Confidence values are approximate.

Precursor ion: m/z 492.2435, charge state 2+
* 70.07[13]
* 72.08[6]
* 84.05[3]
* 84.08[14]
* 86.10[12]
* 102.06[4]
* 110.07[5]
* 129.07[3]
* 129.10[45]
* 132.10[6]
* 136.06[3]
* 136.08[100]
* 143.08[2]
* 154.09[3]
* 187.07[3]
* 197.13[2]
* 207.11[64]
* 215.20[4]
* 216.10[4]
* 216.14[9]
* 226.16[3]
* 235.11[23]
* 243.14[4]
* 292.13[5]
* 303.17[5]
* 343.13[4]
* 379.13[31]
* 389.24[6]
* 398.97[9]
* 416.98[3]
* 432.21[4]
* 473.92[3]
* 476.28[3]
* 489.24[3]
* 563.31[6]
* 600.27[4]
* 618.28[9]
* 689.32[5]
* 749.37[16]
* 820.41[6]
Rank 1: YAGESSKEL
Posterior probability: 99%
PTMs: none
Chemical formula: C42H66N10O17
Calculated mass: 982.4607 Da
Precursor error: +11.9 ppm
Intensity explained: 65%
Bonds covered: 7 of 8
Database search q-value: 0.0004
Source protein: Protein TANC2 (TANC2, Q9HCD6)
Fragment assignments: 84.05 Imm-E-H2O | 84.08 Imm-K-NH3 | 86.10 Imm-L/I | 102.06 Imm-E | 129.07 internal AG | 132.10 y1 | 136.08 Imm-Y | 187.07 internal GE | 207.11 a2 | 216.14 internal SK | 235.11 b2 | 243.14 y2-H2O | 292.13 b3 | 303.17 internal SSK | 389.24 y3 | 432.21 internal ESSK | 476.28 y4 | 563.31 y5 | 749.37 y7 | 820.41 y8

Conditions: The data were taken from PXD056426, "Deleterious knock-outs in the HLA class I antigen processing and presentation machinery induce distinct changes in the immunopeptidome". The sample under study is from Homo sapiens. Experimental condition: strain: HAP1; material: cultured cells; extract: HLA class I immunopeptides (W6/32 immunoprecipitation). Protease digestion: not performed. Tandem mass spectra were obtained on Q Exactive HF by means of HCD fragmentation.